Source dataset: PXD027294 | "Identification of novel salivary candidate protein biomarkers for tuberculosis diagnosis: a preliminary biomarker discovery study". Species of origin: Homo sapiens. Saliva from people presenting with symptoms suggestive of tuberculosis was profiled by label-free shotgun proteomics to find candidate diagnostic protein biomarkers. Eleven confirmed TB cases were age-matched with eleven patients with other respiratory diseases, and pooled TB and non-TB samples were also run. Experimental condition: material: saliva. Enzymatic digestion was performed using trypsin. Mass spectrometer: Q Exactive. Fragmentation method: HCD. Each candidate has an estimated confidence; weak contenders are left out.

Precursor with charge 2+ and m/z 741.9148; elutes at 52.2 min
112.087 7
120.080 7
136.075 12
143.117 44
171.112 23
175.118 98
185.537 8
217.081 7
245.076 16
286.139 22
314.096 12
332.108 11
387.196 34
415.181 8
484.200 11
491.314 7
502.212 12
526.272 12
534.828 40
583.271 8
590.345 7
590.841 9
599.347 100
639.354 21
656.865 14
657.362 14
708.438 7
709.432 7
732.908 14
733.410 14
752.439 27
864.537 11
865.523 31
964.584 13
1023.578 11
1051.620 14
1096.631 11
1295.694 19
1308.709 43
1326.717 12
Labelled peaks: 112.087 imm. R-17 | 143.117 a2 | 171.112 b2 | 175.118 y1 | 217.081 internal-ES | 245.076 internal-DE | 286.139 b3 | 314.096 internal-DES-18 | 332.108 internal-DES | 387.196 y3 | 415.181 b4 | 484.200 b5-18 | 491.314 y8^2+ | 502.212 b5 | 526.272 y4-17 | 534.828 y9^2+ | 583.271 b6-18 | 590.345 y10-18^2+ | 590.841 y10-18^2+ isotope | 599.347 y10^2+ | 639.354 y5-17 | 656.865 y11^2+ | 657.362 y11^2+ isotope | 732.908 prec-18^2+ | 733.410 prec-18^2+ isotope | 752.439 y6-17 | 864.537 y7-18 | 865.523 y7-17 | 964.584 y8-17 | 1051.620 y9-17 | 1096.631 b10 | 1295.694 y11-17 | 1308.709 b12
Proposed sequence: AVDESVLLLRPDR 99%
Elemental formula: C64H111N19O21
Calculated monoisotopic mass: 1481.8202 Da
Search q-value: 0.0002
Precursor neutral mass: 1481.815 Da
Order not fixed by the main ion series: A1-V2, V6-R10, P11-D12